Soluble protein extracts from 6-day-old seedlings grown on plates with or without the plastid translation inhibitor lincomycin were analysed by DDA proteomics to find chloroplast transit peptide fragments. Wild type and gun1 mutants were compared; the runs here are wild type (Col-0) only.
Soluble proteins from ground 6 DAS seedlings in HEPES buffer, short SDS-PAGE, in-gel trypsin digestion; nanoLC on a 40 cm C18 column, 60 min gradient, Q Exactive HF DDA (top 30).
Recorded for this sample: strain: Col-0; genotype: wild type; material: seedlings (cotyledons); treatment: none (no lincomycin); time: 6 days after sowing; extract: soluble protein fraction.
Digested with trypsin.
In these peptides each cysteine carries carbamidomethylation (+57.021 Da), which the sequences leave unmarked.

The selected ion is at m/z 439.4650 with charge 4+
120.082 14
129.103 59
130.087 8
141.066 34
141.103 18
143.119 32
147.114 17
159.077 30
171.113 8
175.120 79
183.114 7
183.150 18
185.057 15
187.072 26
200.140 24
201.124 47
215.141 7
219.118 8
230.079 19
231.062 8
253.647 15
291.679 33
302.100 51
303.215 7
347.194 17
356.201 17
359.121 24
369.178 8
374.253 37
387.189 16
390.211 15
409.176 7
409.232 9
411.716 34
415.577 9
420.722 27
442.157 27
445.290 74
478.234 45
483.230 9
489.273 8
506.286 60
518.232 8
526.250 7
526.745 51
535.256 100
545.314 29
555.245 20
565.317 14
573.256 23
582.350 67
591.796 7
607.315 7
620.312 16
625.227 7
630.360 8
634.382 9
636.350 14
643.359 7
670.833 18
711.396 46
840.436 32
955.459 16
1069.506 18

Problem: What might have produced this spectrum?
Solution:
#1 ADDLTGINDEEHAAKR (confidence 99%)

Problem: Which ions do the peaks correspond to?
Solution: y9^2+ 535.256, y1 175.120, y4 445.290, y5 582.350, y9-NH3^2+ 526.745, b3 302.100, y6 711.396, y8^2+ 478.234, y3 374.253, y7-H2O^2+ 411.716, y5^2+ 291.679, internal GI-CO 143.119, y7 840.436, a2 159.077, y7^2+ 420.722, b2 187.072, internal AK 200.140, internal NDE 359.121, b6 573.256, b6-H2O 555.245, internal ND 230.079, y12^2+ 670.833, y9 1069.506, y6-H2O^2+ 347.194, y6^2+ 356.201, y11^2+ 620.312, internal DLTG 387.189, y8 955.459, internal DD 231.062, internal GI 171.113, internal LT 215.141, y2 303.215, y9-H2O^2+ 526.250, y10^2+ 591.796

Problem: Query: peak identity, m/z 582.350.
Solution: The m/z 582.350 peak is y5, meaning the last 5 residues (HAAKR), charge 1+.

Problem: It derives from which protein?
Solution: TSA1-like protein (NAI2, Q9LSB4), residues 209 to 224; number of other genes with the same peptide: 1.

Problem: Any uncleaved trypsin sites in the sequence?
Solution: The number of missed sites is 1: after K15.

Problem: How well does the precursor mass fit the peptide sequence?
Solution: By calculation the m/z is 439.4631, which means an error of +4.4 ppm.